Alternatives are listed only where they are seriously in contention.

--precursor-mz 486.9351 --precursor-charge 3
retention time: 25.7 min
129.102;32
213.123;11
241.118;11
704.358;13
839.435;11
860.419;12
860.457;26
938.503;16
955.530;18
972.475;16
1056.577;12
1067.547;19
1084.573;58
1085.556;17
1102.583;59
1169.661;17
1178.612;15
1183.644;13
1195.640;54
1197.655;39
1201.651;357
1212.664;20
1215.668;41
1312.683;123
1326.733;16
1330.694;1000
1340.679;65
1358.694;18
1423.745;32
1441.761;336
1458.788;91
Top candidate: KEVLERTRAELD
Certainty: near certain
Alternatives: none
Modifications: none | Chemical formula: C61H107N19O22 | Calculated monoisotopic mass: 1457.7838 Da | Mass error: -0.2 ppm | Matched intensity: 72% | Cleavages seen: 6 of 11 | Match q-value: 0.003 | Order not fixed by the main ion series: L4-E5, T7-E10, L11-D12
Peak labels:
b2-NH3	241.118
y6	704.358
y7	860.457
y8-NH3	972.475
y9-H2O	1084.573
y9-NH3	1085.556
y9	1102.583
y10-H2O	1183.644
b10-NH3	1195.640
y10	1201.651
b10	1212.664
y11-H2O	1312.683
y11	1330.694
precursor	1458.788

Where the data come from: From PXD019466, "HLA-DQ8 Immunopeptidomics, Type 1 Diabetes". Source organism: Homo sapiens. Peptides presented by HLA-DQ8 were immunopurified from one EBV-transformed B lymphoblastoid cell line to identify linear, spliced and modified peptides. The design is a single sample split into HPLC fractions, with no comparison between conditions. Experimental condition: material: B lymphoblastoid cells (EBV-transformed), HLA-DQ8 immunopurified peptides; extract: anti-HLA-DQ immunoaffinity, acid elution. No digest: the peptides were measured without adding a protease. The spectra were recorded on Orbitrap Fusion.